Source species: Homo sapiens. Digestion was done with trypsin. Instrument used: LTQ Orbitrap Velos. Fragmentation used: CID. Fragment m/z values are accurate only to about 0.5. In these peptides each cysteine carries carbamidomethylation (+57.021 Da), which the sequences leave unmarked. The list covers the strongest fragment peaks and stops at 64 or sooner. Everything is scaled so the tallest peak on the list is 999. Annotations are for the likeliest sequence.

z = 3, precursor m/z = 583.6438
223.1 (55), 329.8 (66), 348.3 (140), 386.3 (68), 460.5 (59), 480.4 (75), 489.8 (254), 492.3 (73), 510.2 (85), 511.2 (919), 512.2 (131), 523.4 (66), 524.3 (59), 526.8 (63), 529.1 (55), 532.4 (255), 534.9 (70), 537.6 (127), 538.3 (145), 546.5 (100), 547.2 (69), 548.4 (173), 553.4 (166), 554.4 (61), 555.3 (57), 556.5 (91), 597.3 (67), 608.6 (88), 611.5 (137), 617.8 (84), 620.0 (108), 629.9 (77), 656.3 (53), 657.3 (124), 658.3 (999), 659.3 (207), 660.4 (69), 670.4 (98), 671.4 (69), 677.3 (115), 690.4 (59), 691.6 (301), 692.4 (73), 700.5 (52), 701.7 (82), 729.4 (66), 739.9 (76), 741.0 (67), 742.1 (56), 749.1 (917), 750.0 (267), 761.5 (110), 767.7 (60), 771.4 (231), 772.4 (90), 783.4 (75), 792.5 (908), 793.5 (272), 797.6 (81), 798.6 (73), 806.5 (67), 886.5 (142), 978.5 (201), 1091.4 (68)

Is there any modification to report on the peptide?
The answer is yes: a heavy SILAC label on K2 and a heavy SILAC label on R13.

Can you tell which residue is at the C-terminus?
The residue is arginine (R).

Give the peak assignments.
329.8	y4++
348.3	y2
386.3	y5++
489.8	b8++
492.3	b4
511.2	y3
512.2	y3 isotope
546.5	b9++
620.0	b10++
658.3	y4
659.3	y4 isotope
677.3	b6
701.7	b11++
771.4	y5
772.4	y5 isotope
886.5	y6
978.5	b8

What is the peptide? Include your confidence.
IK[Label:13C(6)15N(2)]IEANWDLFYYR[Label:13C(6)15N(4)]
Confidence in the match: very high, 99%

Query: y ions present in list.
y2, y3, y4, y5 and y6.

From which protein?
DnaJ homolog subfamily C member 13 (DNAJC13, O75165), residues 752 to 764.